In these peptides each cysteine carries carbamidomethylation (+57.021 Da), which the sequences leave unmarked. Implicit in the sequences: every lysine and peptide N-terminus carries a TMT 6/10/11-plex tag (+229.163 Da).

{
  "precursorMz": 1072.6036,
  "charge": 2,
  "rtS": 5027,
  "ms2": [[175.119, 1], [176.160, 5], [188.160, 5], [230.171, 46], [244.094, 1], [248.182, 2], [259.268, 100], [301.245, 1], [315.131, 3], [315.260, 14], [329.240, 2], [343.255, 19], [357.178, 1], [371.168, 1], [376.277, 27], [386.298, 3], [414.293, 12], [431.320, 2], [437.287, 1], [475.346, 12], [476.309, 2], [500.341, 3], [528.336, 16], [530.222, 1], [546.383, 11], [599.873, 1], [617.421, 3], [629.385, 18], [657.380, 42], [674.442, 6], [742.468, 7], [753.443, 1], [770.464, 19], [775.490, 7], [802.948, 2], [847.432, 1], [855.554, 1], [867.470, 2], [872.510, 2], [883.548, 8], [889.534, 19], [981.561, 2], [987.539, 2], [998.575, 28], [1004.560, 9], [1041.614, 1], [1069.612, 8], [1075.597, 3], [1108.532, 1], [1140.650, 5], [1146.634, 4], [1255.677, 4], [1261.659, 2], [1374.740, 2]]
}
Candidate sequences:
1. LANEILDAAN(+0.98)NTGAAVK, probability 99%
Modified residues: deamidation on N10
Formula: C87[13C]8H160N22[15N]2O31
Calculated mass: 2143.1890 Da
Mass error: +1.7 ppm
Backbone bonds with an ion: 16 of 16
Species: Bacillus subtilis
Measured neutral mass: 2143.193 Da
Order not shown by the fragments: none
Assignments:
- whole tag, 230.171
- b4, 657.380
- b7, 998.575
- y1, 376.277
- b5, 770.464
- b1, 343.255
- y7, 889.534
- a4, 629.385
- b3, 528.336
- a1, 315.260
- b2, 414.293
- y2, 475.346
- y3, 546.383
- y8, 1004.560
- b8, 1069.612
- b6, 883.548
- y6, 775.490
- a5, 742.468
- y5, 674.442
- b9, 1140.650
- b10, 1255.677
- y10, 1146.634
- y4, 617.421
- a2, 386.298
- a3, 500.341
- internal ANE, 315.131
- y9, 1075.597
- y7-NH3, 872.510
- y11, 1261.659
- y8-NH3, 987.539
- y12, 1374.740
- internal NE, 244.094
- a6, 855.554
- internal NEI, 357.178
- b5-NH3, 753.443
- a8, 1041.614

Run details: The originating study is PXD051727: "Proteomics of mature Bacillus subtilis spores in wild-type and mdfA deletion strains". The origin of the sample is Bacillus subtilis PY79. Experimental condition: strain: PY79; material: mature spores; extract: high pH reversed-phase peptide fraction; fraction: 3. The protease here was trypsin. MS used: Orbitrap Fusion.